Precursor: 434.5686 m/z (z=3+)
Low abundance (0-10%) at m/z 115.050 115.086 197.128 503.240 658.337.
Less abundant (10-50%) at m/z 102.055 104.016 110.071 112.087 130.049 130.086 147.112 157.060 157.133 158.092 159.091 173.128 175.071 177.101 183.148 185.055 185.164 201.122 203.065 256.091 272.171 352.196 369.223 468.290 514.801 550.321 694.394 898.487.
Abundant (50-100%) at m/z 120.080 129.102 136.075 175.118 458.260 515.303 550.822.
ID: DSAIGFSRVPPR
Est. probability: 0.99
Lower-ranked matches: n/a
Modified residues: none
Monoisotopic mass: 1300.6888 Da
Explained intensity: 51%
Bond coverage: 7 of 11
Protein: Lactotransferrin (LTF, P02788)
Residues: 321-332
Organism: Homo sapiens
Residues whose order the peaks leave open: D1-S2, G5-R8
What each peak is:
y(1): 175.12
y(2): 272.17
y(3): 369.22
y(4): 468.29
y(8)^2: 458.26
y(9)^2: 514.80
y(10)^2: 550.32
b(2): 203.07
y(1)-17: 158.09
y(3)-17: 352.20
y(6)-17: 694.39
y(8)-17: 898.49
b(2)-18: 185.06
b(3)-18: 256.09
a(2): 175.07
VP internal: 197.13
imm. R-17: 112.09
imm. F: 120.08

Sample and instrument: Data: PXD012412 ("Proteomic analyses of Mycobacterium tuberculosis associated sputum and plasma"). The study's record names Mycobacterium tuberculosis and Homo sapiens. Sample conditions: extract: FASP tryptic digest. Digest: trypsin. The peptide ions were fragmented by HCD; the mass spectrometer was Q Exactive.